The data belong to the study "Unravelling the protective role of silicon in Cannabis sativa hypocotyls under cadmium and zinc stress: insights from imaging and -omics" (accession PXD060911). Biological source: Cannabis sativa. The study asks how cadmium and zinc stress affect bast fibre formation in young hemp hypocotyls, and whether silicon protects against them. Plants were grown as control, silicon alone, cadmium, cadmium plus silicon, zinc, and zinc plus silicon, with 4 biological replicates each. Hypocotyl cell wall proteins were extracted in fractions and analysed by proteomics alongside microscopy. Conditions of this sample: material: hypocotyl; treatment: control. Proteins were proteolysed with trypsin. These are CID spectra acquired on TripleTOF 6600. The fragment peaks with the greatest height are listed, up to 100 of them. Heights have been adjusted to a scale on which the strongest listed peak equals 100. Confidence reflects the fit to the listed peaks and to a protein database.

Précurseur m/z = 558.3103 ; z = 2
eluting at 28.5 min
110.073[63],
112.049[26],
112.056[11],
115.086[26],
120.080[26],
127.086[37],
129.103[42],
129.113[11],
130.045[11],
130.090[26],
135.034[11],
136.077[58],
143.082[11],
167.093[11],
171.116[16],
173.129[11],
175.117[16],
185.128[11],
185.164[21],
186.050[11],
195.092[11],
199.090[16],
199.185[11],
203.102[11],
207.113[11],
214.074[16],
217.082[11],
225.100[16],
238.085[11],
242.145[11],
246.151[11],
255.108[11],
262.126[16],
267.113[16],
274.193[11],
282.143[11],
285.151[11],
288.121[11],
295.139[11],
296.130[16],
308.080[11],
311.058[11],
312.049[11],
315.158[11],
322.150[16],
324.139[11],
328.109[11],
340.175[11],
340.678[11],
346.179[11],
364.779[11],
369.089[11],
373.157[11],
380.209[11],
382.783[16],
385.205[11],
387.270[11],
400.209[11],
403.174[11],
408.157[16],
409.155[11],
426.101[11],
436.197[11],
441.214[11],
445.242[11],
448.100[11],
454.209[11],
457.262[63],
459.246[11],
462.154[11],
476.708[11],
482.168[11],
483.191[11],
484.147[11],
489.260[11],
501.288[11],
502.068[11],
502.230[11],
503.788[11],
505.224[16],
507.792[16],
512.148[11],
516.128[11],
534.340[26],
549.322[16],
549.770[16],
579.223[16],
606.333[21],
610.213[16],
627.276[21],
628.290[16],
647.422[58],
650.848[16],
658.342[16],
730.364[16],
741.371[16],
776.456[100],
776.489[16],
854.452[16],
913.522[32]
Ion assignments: 175.117 y1 +R; 274.193 y2 +V; 387.270 y3 +L; 534.340 y4 +F; 647.422 y5 +L; 776.456 y6 +E; 913.522 y7 +H; 457.262 y7^2; 507.792 y8^2 +T; 203.102 b2 +TT; 322.150 b3-H2O; 110.073 immonium H; 120.080 immonium F; 129.113 immonium R
Possible peptides:
  TTHELFLVR 90%
Mods: none; Monoisotopic mass: 1114.6135 Da; Backbone bonds with an ion: 8 of 8; Protein's organism: Cannabis sativa